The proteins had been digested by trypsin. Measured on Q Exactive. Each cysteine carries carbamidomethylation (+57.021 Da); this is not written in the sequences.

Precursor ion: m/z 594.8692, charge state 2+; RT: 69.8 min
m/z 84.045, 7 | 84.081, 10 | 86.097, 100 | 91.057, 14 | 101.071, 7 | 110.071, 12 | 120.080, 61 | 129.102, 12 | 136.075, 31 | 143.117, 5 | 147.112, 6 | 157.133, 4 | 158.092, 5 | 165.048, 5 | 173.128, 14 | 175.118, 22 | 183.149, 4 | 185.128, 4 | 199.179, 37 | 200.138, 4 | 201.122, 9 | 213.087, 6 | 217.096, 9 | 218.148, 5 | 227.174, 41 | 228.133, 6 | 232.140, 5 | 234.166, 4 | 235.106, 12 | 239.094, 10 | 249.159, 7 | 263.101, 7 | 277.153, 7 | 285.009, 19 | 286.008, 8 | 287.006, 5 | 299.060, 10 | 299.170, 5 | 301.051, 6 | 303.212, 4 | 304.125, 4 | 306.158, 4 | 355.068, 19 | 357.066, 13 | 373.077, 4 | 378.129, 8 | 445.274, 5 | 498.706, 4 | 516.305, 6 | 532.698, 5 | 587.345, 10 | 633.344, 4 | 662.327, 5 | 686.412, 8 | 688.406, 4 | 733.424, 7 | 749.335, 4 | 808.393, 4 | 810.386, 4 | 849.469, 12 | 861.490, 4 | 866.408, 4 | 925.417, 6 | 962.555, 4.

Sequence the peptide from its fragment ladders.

The precursor is at m/z 594.8692, its charge is 2+, and its neutral mass is 1187.724 Da.

y ions, from the C-terminus, starting at water plus a proton (19.018):
y1 147.112: +128.094 = K
y2 218.148: +71.036 = A
y4 445.274: +227.126 = a gap, perhaps A + R, or L/I + N, or Q + V
y5 516.305: +71.031 = A
y6 587.345: +71.040 = A
y7 686.412: +99.067 = V
y8 849.469: +163.057 = Y
y9 962.555: +113.086 = L/I
MH+ exceeds the last y ion by 226.18, corresponding to maybe L/I + L/I

What the steps support is {226.18}LYVAA{227.126}AK; they leave the rest open. Leu and Ile weigh the same, so both are written L.

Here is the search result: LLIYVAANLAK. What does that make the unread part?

Gap 226.18 -> LL (226.168)
Gap 227.126 -> NL (227.127)
The whole peptide comes to 1187.728 Da, against 1187.724 measured.

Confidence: 99%
Annotated peaks: {"84.081": "imm(K-NH3)", "86.097": "imm(L/I)", "129.102": "y1-H2O", "136.075": "imm(Y)", "147.112": "y1", "199.179": "a2", "200.138": "y2-H2O", "201.122": "y2-NH3", "218.148": "y2", "227.174": "b2", "299.170": "internal-ANL", "445.274": "y4", "516.305": "y5", "587.345": "y6", "686.412": "y7", "849.469": "y8", "962.555": "y9"}